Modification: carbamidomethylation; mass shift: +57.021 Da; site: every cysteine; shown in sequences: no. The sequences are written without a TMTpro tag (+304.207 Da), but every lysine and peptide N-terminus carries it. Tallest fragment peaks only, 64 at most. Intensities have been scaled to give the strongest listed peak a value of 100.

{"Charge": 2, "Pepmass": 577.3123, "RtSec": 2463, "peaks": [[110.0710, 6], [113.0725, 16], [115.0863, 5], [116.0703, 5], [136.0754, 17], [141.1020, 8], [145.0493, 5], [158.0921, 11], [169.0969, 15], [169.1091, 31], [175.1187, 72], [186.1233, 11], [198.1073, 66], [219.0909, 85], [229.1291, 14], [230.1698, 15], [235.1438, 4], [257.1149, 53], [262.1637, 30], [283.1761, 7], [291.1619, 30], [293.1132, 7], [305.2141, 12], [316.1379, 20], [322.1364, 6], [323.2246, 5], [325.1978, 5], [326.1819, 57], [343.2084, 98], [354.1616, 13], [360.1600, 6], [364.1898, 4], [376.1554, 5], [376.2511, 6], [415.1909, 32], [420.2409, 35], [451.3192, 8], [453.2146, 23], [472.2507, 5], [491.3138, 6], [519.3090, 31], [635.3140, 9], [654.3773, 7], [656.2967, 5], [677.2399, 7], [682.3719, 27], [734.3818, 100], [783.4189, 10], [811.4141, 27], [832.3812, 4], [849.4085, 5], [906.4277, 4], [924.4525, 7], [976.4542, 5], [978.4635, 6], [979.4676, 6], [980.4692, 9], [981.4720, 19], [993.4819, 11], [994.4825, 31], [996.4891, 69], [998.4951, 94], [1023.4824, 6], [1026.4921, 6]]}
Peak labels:
136.0754  imm Y
158.0921  y_1-NH3+
175.1187  y_1+
229.1291  y_2-NH3+
305.2141  whole tag
325.1978  y_3-H2O+
326.1819  y_3-NH3+
343.2084  y_3+
420.2409  b_1+
472.2507  y_4+
491.3138  a_2+
519.3090  b_2+
635.3140  y_5+
654.3773  a_3+
682.3719  b_3+
734.3818  y_6+
783.4189  a_4+
811.4141  b_4+
Best candidate: DVYEPAR
Certainty: 0.99
PTMs: only the fixed ones
Chemical formula: C45[13C]7H81N11[15N]2O16
Calculated mass: 1152.6100 Da
Error: +0.1 ppm
Bond coverage: 5 of 6
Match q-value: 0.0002
From protein: ADP-ribosylhydrolase ARH3 (Adprs, Q8CG72)
Protein positions: 140-146
Organism: Mus musculus
Observed mass: 1152.610 Da
Order not shown by the fragments: P5-A6

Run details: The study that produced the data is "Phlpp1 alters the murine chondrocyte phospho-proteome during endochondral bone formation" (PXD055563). Biological source: Mus musculus. Sample conditions: material: chondrocytes; extract: total protein (unenriched); fraction: 01. Proteins were subjected to digestion with trypsin. For these measurements the instrument was Orbitrap Fusion Lumos.